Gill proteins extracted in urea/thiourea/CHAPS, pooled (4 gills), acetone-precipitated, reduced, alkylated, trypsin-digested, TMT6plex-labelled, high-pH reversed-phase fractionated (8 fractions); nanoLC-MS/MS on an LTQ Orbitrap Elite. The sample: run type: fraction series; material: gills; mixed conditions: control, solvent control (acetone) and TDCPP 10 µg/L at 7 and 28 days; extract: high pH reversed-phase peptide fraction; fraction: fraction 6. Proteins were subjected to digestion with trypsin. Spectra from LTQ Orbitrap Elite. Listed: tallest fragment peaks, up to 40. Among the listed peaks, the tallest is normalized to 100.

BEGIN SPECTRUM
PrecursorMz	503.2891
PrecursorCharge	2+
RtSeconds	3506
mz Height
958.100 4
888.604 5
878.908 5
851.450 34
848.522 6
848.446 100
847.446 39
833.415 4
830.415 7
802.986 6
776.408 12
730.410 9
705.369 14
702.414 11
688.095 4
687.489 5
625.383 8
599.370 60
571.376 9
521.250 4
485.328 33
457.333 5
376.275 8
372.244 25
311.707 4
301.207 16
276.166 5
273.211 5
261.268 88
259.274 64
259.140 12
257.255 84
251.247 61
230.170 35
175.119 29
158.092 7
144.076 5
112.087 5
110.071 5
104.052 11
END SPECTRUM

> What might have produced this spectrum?
[+229.1629]-AAINMTR
Confidence: secure, 99%

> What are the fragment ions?
104.05 -> Imm-M, 112.09 -> Imm-R-NH3, 158.09 -> y1-NH3, 175.12 -> y1, 230.17 -> tag ion, 259.14 -> y2-NH3, 273.21 -> a1, 276.17 -> y2, 301.21 -> b1, 372.24 -> b2, 457.33 -> a3, 485.33 -> b3, 521.25 -> y4, 571.38 -> a4, 599.37 -> b4, 702.41 -> a5, 705.37 -> y6, 730.41 -> b5

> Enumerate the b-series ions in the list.
b1, b2, b3, b4 and b5.

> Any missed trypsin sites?
None.

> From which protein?
EF-hand domain-containing protein (MGAL_10B077655, A0A8B6E1Q4), residues 316 to 322 (shared; other genes: 2).

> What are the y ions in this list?
y1, y2, y4 and y6.